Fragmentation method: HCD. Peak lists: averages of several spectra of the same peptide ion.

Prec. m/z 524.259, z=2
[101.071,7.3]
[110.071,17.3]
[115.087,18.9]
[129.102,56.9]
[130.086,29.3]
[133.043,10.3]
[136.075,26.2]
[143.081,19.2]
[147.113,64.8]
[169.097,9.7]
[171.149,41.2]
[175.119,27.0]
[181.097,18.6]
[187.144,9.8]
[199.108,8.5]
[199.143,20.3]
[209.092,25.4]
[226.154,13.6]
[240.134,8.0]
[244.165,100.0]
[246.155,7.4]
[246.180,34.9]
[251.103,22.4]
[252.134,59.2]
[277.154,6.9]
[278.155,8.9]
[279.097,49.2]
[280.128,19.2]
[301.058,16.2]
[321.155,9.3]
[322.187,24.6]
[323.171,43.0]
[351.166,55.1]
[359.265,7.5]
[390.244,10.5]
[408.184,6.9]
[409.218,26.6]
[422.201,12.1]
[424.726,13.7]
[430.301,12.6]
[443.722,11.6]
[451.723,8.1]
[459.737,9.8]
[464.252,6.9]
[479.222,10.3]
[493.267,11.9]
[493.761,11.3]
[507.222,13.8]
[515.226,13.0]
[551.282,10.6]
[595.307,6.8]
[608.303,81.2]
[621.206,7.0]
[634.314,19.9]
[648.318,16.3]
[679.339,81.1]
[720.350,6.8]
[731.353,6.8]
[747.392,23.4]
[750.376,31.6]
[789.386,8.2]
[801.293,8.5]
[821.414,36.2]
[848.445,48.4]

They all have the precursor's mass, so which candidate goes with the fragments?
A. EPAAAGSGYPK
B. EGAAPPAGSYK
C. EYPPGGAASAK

A, namely EPAAAGSGYPK.

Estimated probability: 0.99
Identified fragments: 115.087 is int(AA-CO); 129.102 is y1-H2O; 130.086 is y1-NH3; 136.075 is immonium Y; 143.081 is int(AA); 147.113 is y1; 169.097 is int(PA); 199.108 is a2; 209.092 is b2-H2O; 226.154 is y2-H2O; 240.134 is int(PAA); 244.165 is y2; 280.128 is b3-H2O; 351.166 is b4-H2O; 422.201 is b5-H2O; 459.737 is y10(2+); 464.252 is y4; 479.222 is b6-H2O; 551.282 is y5; 608.303 is y6; 679.339 is y7; 750.376 is y8; 821.414 is y9